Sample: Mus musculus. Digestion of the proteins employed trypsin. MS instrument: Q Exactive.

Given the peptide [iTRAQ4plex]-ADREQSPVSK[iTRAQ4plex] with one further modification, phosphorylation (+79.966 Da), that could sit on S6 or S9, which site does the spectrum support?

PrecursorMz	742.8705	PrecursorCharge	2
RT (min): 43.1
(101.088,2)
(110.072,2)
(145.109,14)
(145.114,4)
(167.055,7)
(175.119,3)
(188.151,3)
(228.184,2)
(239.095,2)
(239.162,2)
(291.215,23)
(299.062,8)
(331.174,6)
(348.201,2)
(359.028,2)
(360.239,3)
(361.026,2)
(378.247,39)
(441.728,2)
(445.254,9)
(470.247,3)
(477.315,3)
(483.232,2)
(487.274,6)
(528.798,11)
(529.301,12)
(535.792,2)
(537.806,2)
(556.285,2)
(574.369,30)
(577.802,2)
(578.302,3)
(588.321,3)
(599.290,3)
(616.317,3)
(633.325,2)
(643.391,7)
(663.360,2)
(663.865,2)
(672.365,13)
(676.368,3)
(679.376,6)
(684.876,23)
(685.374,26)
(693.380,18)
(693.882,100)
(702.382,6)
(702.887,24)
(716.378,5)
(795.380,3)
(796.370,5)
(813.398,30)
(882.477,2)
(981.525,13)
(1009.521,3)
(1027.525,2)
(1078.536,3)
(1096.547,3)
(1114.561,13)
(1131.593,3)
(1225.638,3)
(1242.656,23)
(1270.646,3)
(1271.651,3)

Position of the modification: S6. Written out: [iTRAQ4plex]-ADREQS[Phospho]PVSK[iTRAQ4plex]. S6 fits y2 at 378.247, y3 at 477.315 and y4 at 574.369; the alternative, S9, fails to.

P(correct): 99%
Peak labels:
intact tag: 145.109
a1: 188.151
y1: 291.215
b2: 331.174
y2-H2O: 360.239
y2: 378.247
b3-NH3: 470.247
y3: 477.315
b3: 487.274
y8-H3PO4++: 528.798
y8-H3PO4++ iso1: 529.301
y4: 574.369
a4: 588.321
b4-NH3: 599.290
b4: 616.317
y5-H3PO4: 643.391
precursor-H3PO4++: 693.882
b6-H3PO4: 813.398
b8-H3PO4: 1009.521
b9-H3PO4: 1096.547